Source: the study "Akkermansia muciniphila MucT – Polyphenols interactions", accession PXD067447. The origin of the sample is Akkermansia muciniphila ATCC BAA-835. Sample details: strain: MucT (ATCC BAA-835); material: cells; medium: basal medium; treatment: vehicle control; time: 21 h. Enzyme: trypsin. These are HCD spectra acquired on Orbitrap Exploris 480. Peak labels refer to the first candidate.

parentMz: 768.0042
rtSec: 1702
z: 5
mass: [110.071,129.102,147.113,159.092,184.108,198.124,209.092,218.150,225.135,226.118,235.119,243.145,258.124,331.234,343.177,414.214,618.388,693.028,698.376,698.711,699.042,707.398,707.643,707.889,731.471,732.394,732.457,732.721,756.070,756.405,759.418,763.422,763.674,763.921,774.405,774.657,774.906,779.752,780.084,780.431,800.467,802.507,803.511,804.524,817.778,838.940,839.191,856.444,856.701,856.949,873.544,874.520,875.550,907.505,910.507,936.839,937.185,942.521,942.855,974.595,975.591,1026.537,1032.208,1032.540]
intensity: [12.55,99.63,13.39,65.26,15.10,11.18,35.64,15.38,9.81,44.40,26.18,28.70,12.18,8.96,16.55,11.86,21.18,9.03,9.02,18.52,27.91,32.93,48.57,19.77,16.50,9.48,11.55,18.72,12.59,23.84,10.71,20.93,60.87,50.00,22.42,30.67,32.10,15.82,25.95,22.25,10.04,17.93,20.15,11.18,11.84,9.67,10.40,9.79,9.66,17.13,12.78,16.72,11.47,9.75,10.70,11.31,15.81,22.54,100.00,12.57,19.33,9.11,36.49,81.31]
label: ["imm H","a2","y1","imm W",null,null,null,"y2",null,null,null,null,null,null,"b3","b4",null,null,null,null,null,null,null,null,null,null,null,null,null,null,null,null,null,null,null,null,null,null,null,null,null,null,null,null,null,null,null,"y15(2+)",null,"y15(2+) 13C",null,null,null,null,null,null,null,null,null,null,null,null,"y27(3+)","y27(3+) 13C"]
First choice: GVWAAGTVPVEIRKNNTMTVQFVDEQGQPIKHSAK (tentative, 60%)
Measured neutral mass: 3834.985 Da
Probably co-isolated: NKPHVNVGTIGHVDHGKTSLTAAITSVLAK (4+, m/z 767.18): b2 243.145, y3 331.234, y7 731.471, y8 802.507, y9 873.544, y10 974.595